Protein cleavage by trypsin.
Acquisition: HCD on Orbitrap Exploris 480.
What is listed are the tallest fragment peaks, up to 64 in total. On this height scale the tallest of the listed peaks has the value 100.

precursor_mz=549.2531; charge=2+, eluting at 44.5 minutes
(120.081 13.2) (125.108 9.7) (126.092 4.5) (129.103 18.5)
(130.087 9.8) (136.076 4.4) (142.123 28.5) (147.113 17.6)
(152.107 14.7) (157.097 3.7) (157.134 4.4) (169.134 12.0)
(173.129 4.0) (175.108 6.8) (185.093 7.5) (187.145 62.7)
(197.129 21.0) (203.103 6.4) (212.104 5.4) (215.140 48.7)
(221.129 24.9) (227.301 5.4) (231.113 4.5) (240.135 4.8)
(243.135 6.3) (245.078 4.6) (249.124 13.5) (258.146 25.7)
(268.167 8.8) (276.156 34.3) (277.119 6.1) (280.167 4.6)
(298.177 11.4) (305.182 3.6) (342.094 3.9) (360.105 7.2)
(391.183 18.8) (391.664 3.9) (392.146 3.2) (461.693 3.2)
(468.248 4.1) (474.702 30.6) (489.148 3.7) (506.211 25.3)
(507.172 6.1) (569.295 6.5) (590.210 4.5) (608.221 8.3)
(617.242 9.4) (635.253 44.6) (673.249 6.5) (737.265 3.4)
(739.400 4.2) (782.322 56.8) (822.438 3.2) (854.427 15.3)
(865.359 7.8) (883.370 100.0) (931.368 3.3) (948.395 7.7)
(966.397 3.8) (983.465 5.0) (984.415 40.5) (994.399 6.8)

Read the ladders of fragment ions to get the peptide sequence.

From precursor m/z 549.2531 and charge 2+, the neutral mass comes to 1096.492 Da.

For the y series, read from the C-terminus and start from water plus a proton (19.018):
y1 147.113: +128.095 = K
y2 276.156: +129.043 = E
y3 391.183: +115.027 = D
y4 506.211: +115.028 = D
y5 635.253: +129.042 = E
y6 782.322: +147.069 = F
y7 883.370: +101.048 = T
y8 984.415: +101.045 = T
Between the last y ion and the whole peptide (MH+): 113.08 = L/I

The spectrum is assigned to LTTFEDDEK, calculated mass 1096.492 Da. The masses do not tell L from I, so that choice is not read from the ladders.

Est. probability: 0.99
Peaks accounted for:
immonium F	120.081
y1-H2O	129.103
y1-NH3	130.087
y1	147.113
internal TT-CO	175.108
internal TT-H2O	185.093
a2	187.145
b2-H2O	197.129
internal TT	203.103
b2	215.140
internal TF-CO	221.129
internal TF-H2O	231.113
internal ED	245.078
internal TF	249.124
y2-H2O	258.146
y2	276.156
internal FE	277.119
b3-H2O	298.177
internal EDD-H2O	342.094
internal EDD	360.105
y3	391.183
y6++	391.664
internal FED	392.146
internal EDDE	489.148
y4	506.211
internal FEDD	507.172
y5-H2O	617.242
y5	635.253
y6	782.322
y7-H2O	865.359
y7	883.370
y8	984.415